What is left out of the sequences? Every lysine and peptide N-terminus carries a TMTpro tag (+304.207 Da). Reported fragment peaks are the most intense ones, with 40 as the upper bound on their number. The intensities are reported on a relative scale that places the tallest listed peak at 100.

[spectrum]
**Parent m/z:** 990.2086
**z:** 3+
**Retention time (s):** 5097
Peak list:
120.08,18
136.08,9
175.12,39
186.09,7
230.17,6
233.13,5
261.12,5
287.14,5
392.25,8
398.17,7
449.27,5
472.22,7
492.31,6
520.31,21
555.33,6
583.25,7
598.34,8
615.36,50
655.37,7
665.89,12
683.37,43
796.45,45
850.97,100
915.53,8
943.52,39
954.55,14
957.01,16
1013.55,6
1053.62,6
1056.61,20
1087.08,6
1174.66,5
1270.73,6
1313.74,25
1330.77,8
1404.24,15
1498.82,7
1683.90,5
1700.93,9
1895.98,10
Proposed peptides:
* SGAYLFLPDGQGQPYVSLRPPFVR, 0.90
Mods: only the fixed ones | Chemical formula: C133[13C]7H211N33[15N]2O36 | Calculated monoisotopic mass: 2967.5932 Da | Explained intensity: 92% | Cleavages seen: 11 of 23 | Species: Mus musculus | Residues whose order the peaks leave open: P8-D9, G10-Q13, P14-R19, P20-V23
Marked peaks:
175.12 → y1
615.36 → y5
1330.77 → y11
665.89 → y11++
1700.93 → y15
850.97 → y15++
957.01 → y17++
1013.55 → y18++
1087.08 → y19++
392.25 → b1
449.27 → b2
520.31 → b3
683.37 → b4
796.45 → b5
943.52 → b6
1056.61 → b7
598.34 → y5-NH3
954.55 → y8-NH3
1053.62 → y9-NH3
1313.74 → y11-NH3
1498.82 → y13-NH3
1683.90 → y15-NH3
1895.98 → y17-NH3
492.31 → a3
655.37 → a4
915.53 → a6
186.09 → GQ internal
233.13 → PY-CO internal
261.12 → PY internal
398.17 → PDGQ internal
583.25 → PDGQGQ internal
120.08 → imm(F)
136.08 → imm(Y)

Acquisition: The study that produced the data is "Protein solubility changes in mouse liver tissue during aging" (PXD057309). In terms of species, the sample is from Mus musculus. enzyme=trypsin. Data were collected with HCD fragmentation on Orbitrap Exploris 480.